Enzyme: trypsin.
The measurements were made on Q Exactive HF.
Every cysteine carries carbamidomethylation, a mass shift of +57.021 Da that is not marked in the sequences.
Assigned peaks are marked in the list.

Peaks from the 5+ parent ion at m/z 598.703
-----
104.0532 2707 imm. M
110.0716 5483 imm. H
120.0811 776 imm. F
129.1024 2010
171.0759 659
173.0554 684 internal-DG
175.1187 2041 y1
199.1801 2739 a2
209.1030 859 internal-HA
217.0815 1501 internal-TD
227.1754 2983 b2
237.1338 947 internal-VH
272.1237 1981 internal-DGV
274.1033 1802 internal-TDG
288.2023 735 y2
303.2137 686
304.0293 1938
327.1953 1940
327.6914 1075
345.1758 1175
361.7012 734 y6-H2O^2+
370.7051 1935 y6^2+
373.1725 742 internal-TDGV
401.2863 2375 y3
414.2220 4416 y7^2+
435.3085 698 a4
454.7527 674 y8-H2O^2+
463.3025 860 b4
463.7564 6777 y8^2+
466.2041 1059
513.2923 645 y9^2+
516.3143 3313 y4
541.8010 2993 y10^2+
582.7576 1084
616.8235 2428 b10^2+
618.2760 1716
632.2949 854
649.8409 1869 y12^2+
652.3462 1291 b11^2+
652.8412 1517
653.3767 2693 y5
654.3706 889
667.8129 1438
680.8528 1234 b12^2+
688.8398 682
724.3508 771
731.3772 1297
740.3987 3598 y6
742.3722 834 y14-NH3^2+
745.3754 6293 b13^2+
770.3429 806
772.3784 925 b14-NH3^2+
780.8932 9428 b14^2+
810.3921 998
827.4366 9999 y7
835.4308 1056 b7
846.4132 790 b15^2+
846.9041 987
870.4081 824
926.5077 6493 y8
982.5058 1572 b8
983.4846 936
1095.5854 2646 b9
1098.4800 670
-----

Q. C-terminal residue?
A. R, arginine.

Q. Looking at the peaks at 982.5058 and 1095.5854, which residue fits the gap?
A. The step is 113.0796; leucine or isoleucine (L/I) has residue mass 113.0841 and matches it.

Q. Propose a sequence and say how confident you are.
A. {"ILVHENEFIHAGEAMTDGVVSSHDILR": "confident, 99%"}

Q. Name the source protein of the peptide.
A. Multifunctional fusion protein (rpoB, A0ABN0B7Z4), residues 2705 to 2731.

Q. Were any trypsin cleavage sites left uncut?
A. There are none.